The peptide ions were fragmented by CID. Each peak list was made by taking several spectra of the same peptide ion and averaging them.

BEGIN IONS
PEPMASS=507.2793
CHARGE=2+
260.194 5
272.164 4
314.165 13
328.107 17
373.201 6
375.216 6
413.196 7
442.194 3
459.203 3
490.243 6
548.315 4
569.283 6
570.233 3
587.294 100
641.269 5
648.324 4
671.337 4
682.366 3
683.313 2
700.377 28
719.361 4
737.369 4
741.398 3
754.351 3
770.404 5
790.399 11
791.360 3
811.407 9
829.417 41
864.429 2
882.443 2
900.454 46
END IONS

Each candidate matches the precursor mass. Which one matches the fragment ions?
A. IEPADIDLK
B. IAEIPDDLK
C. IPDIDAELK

B fits best.

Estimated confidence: almost certain, 99%
Labelled peaks:
  260.19 y2+
  314.17 b3+
  328.11 int. PDD
  375.22 y3+
  490.24 y4+
  569.28 y5-H2O+
  587.29 y5+
  682.37 y6-H2O+
  700.38 y6+
  754.35 b7+
  811.41 y7-H2O+
  829.42 y7+
  882.44 y8-H2O+
  900.45 y8+